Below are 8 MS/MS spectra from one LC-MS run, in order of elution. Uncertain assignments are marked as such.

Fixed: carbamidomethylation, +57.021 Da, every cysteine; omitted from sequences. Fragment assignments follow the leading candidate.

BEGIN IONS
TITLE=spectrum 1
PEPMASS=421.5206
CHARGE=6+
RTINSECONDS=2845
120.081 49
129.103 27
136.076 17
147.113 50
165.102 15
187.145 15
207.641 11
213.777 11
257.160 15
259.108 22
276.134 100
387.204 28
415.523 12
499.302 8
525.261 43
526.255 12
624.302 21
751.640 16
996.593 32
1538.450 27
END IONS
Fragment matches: none made
Match: unassigned

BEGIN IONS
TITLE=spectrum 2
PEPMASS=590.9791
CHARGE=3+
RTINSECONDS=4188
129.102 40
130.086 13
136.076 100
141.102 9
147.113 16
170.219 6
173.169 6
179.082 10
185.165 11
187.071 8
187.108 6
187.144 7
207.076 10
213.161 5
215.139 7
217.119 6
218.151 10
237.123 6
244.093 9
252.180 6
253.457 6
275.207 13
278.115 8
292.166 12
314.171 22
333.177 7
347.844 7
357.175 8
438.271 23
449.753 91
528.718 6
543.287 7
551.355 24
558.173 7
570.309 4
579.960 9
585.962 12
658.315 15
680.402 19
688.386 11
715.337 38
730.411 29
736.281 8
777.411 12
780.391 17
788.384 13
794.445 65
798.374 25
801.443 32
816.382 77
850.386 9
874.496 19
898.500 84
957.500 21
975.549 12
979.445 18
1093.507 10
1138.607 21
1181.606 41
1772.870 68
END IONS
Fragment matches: none made
Match: no peptide assigned

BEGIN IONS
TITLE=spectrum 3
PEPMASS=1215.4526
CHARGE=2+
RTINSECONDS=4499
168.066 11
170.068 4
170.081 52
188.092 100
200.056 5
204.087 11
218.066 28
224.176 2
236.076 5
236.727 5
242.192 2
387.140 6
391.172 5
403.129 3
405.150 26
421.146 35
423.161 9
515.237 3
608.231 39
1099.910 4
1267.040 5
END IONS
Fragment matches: none made
Match: not identified

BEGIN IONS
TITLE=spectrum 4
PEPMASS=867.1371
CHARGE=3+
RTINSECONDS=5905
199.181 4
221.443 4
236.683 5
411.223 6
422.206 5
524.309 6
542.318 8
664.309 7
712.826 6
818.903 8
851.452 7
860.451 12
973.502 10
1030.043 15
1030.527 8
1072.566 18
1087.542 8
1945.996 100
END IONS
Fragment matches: y9+ at 973.502, y10+ +V at 1072.566, y18+ at 1945.996, y19-H2O++ at 1030.043, y19-NH3++ at 1030.527
Match: VVRPAMKLAEEGFVVNDALANDLK
ID confidence: weak, 60%
Close rivals: none close

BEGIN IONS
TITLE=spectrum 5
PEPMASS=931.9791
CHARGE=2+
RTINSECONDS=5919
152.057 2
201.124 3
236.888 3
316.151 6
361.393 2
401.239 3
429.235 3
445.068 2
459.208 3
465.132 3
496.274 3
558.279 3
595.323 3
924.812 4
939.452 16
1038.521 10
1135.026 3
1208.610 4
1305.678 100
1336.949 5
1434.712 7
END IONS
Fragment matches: y5+ at 595.323, y9+ at 939.452, y10+ +V at 1038.521, y13+ +PGL at 1305.678, y14+ +E at 1434.712, b2+ +VT at 201.124, b3+ +D at 316.151, b4+ +I at 429.235, b5+ +E at 558.279, a4+ at 401.239, internal-TDIE at 459.208
Match: VTDIEPGLVGGTEFSSVR
ID confidence: strong, 90%
Close rivals: none close
Monoisotopic mass: 1861.9422 Da; Precursor error: +0.8 ppm; Cleavages seen: 7 of 17

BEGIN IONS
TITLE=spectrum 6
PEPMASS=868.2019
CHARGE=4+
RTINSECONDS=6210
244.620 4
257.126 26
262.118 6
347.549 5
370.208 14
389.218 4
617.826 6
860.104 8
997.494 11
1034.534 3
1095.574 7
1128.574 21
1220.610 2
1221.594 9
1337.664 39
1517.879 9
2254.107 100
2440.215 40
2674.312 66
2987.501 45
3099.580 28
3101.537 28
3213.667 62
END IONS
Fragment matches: y21+ at 2254.107, y23+ +SV at 2440.215, y23++ at 1220.610, y25+ +PH at 2674.312, y25++ at 1337.664, y28+ +AEI at 2987.501, y30+ +LL at 3213.667, y31+++ +A at 1095.574, b3+ +NAA at 257.126, b4+ +L at 370.208
Match: NAALLAEIPHSVPAVTVNRLCGSSMQALHDAAR
ID confidence: weak, 60%
Close rivals: none close

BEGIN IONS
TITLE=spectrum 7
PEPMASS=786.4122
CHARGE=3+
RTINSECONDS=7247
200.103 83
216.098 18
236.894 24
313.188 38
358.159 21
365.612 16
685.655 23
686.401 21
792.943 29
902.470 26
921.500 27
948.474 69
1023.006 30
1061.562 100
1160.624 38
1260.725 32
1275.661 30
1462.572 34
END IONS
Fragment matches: y8+ at 948.474, y9+ +L at 1061.562, y10+ +V at 1160.624, y11+ +D at 1275.661, y18++ at 1023.006, b2+ +AQ at 200.103, b3+ +L at 313.188, internal-LED at 358.159
Match: AQLLEDLADLDVLSTDDLKNR
ID confidence: strong, 90%
Close rivals: none close
Monoisotopic mass: 2356.2122 Da; Precursor error: +1.1 ppm; Cleavages seen: 6 of 20

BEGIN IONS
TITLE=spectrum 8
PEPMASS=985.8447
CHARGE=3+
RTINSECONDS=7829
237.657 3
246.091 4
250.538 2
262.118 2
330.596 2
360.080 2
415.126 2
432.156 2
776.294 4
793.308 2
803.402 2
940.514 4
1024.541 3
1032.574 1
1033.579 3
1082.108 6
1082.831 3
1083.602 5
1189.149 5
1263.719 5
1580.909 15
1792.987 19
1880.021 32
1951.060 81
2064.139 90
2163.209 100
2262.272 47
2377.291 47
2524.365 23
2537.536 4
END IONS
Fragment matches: y15+ at 1580.909, y17+ +PD at 1792.987, y18+ +S at 1880.021, y18++ at 940.514, y19+ +A at 1951.060, y20+ +I at 2064.139, y20++ at 1032.574, y21+ +V at 2163.209, y21++ at 1082.108, y22+ +V at 2262.272, y23+ +D at 2377.291, y23++ at 1189.149, y24+ +F at 2524.365, b4+ at 432.156, b4-NH3+ at 415.126, b7-NH3+ at 776.294, internal-MN at 246.091, internal-NF at 262.118
Match: GEMNFDVVIASPDAMRVVGQLGQVLGPR
ID confidence: strong, 90%
Close rivals: none close
Monoisotopic mass: 2954.5106 Da; Precursor error: +0.6 ppm; Cleavages seen: 9 of 27

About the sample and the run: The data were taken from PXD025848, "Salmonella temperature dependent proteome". Species sampled: Salmonella enterica subsp. enterica serovar Typhimurium str. 14028S. The study examines how Salmonella Typhimurium adapts its proteome to growth outside the host, combining nutrient-rich (LB) or minimal (PCN) medium with growth temperatures from 8 °C to 37 °C. Whole-cell lysates of wild-type cultures at late-log phase were analysed by label-free quantification, with three biological replicates per condition. Each lower temperature was compared with 37 °C in the same medium. Conditions of this sample: strain: 14028s (NCTC 12023); genotype: wild type; material: whole cell lysate; treatment: growth temperature 20 °C; medium: LB medium. Digestion: trypsin. The instrument used was Q Exactive.